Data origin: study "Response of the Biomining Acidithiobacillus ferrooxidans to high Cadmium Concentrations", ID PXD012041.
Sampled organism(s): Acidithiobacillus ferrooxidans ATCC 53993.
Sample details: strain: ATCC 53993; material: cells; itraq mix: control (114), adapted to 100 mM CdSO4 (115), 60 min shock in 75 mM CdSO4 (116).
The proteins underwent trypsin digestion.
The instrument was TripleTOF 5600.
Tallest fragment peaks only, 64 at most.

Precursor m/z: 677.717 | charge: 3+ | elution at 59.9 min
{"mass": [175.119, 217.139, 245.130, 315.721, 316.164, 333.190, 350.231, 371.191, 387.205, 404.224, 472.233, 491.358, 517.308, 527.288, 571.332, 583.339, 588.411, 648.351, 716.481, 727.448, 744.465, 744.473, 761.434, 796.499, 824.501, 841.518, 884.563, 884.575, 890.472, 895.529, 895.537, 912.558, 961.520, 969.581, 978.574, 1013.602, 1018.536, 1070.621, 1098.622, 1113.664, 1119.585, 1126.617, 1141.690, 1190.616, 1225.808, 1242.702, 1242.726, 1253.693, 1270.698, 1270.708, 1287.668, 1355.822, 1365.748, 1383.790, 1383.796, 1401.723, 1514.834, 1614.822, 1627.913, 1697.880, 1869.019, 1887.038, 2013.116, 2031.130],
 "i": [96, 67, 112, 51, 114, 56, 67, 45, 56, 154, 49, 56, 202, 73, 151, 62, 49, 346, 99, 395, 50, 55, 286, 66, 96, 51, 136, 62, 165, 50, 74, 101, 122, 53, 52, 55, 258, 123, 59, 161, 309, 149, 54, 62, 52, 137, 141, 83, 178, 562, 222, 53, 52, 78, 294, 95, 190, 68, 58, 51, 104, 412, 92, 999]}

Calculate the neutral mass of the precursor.
M = (m/z − 1.00728) × 3 = 2030.129 Da.

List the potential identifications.
[+144.1021]-K[+144.1021]GRNPATGAEIMIAASR
Confidence: 99%

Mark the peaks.
175.119 y1 | 217.139 int IM-CO | 245.130 int IM | 315.721 b3(2+) | 316.164 y3-NH3 | 333.190 y3 | 371.191 int GAEI | 387.205 y4-NH3 | 404.224 y4 | 517.308 y5 | 571.332 b9(2+) | 648.351 y6 | 716.481 a4 | 727.448 b4-NH3 | 744.473 b4 | 761.434 y7 | 824.501 b5-NH3 | 841.518 b5 | 884.563 a6 | 890.472 y8 | 895.537 b6-NH3 | 912.558 b6 | 961.520 y9 | 1013.602 b7 | 1018.536 y10 | 1070.621 b8 | 1113.664 a9 | 1119.585 y11 | 1141.690 b9 | 1190.616 y12 | 1253.693 b10-NH3 | 1270.708 b10 | 1287.668 y13 | 1383.796 b11 | 1401.723 y14 | 1514.834 b12 | 1614.822 y16 | 1627.913 b13 | 2031.130 prec

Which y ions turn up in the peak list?
y1, y3, y4, y5, y6, y7, y8, y9, y10, y11, y12, y13, y14 and y16.

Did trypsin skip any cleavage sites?
The chain stayed uncut after K1 and R3, which makes 2.